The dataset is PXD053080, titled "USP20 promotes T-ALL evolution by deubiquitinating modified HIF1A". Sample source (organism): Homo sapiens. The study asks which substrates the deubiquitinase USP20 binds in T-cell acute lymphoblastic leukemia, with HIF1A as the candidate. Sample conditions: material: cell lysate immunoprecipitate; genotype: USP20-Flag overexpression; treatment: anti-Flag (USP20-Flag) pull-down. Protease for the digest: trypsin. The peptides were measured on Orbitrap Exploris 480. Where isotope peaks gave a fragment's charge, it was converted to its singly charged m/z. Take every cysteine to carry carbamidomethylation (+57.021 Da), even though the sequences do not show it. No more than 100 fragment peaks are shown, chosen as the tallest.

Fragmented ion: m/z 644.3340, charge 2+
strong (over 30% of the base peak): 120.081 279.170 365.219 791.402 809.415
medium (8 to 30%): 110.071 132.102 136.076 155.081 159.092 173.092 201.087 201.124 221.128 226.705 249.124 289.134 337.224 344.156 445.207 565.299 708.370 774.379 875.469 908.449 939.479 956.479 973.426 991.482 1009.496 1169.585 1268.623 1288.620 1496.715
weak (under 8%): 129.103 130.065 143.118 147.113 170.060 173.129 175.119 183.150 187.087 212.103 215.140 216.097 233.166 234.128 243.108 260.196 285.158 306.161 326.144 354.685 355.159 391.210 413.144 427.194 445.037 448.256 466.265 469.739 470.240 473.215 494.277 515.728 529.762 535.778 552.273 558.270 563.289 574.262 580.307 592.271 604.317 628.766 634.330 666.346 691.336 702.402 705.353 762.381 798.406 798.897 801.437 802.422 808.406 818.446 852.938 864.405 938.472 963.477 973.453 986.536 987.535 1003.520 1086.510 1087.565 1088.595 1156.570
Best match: IFQSSVFEAFL [probable]
Theoretical neutral mass: 1286.6547 Da; Error: -1.0 ppm; Bond coverage: 5 of 10; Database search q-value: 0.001; Organism: Homo sapiens; Observed mass: 1286.653 Da; Peptide ends: one end was not made by the enzyme; Stretches of unproven order: I1-S5, V6-F7
Assigned peaks: y1 132.102, y2 279.170, b5 563.289, b7 809.415, b8 938.472, b9 1009.496, b10 1156.570, b7-H2O 791.402, b9-H2O 991.482, a2 233.166, immonium F 120.081